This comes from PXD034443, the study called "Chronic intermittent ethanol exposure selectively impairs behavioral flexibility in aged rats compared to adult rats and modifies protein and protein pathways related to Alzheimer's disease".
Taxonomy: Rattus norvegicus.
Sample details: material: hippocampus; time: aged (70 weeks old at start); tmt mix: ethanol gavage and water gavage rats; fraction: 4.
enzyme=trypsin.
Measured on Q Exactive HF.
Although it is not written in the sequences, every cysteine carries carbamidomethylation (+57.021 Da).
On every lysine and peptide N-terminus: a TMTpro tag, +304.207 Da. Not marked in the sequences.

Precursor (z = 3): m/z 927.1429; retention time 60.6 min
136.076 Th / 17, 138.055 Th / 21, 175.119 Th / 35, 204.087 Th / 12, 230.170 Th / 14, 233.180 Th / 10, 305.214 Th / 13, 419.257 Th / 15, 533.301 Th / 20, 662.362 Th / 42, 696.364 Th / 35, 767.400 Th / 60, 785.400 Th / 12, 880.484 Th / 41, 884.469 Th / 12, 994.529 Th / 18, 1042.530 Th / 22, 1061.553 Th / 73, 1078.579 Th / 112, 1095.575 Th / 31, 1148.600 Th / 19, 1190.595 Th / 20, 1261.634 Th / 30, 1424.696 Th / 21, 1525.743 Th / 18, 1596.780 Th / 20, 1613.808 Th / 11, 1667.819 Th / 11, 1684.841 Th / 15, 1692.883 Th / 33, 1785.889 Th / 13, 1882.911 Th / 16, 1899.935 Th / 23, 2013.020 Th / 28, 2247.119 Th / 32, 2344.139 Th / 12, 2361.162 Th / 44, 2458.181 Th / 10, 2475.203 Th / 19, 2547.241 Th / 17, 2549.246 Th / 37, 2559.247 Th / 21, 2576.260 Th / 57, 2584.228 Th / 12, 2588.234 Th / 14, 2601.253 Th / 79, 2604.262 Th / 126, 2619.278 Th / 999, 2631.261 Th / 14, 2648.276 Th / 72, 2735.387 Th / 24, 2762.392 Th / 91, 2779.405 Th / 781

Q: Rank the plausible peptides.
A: {"NNYALNTAATYAEPYRPVQYR": "99%"}

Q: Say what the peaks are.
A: 175.119 [y1], 662.362 [y5], 1078.579 [y8], 1613.808 [y13], 1684.841 [y14], 1785.889 [y15], 1899.935 [y16], 2013.020 [y17], 1042.530 [y18²⁺], 2247.119 [y19], 2361.162 [y20], 419.257 [b1], 533.301 [b2], 696.364 [b3], 767.400 [b4], 880.484 [b5], 994.529 [b6], 1095.575 [b7], 1061.553 [y8-NH3], 1190.595 [y9-NH3], 1261.634 [y10-NH3], 1424.696 [y11-NH3], 1525.743 [y12-NH3], 1596.780 [y13-NH3], 1667.819 [y14-NH3], 1882.911 [y16-NH3], 2344.139 [y20-NH3], 1148.600 [b8-H2O], 2779.405 [precursor], 136.076 [imm(Y)], 305.214 [whole tag]